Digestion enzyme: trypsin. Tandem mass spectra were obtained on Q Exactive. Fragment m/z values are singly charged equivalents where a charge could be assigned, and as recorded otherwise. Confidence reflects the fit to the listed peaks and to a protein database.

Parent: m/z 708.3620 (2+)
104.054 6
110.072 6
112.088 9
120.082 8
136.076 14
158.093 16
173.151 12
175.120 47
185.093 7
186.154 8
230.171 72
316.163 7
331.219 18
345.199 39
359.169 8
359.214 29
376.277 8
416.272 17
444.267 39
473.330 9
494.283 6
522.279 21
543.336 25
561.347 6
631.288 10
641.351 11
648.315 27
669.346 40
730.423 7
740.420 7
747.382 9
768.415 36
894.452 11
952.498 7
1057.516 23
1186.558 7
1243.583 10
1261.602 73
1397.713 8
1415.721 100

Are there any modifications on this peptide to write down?
Yes, list a TMT 6/10/11-plex tag on the N-terminus.

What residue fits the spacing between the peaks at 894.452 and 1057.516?
The residue mass of tyrosine (Y) is 163.063, which matches the gap of 163.064.

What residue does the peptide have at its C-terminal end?
R (arginine).

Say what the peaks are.
104.05 imm(M)
112.09 imm(R-NH3)
120.08 imm(F)
136.08 imm(Y)
158.09 y1-NH3+
175.12 y1+
185.09 internal-PS
230.17 tag ion
316.16 y3-NH3+
331.22 a1+
359.21 b1+
494.28 a2+
522.28 b2+
631.29 y6-NH3+
641.35 a3+
648.32 y6+
669.35 b3+
740.42 a4+
747.38 y7+
768.42 b4+
894.45 y8+
952.50 b6+
1057.52 y9+
1415.72 precursor+

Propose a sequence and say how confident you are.
#1 (tmt)-EYFVPSMSAR, probability 99%

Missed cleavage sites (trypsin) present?
The peptide contains none.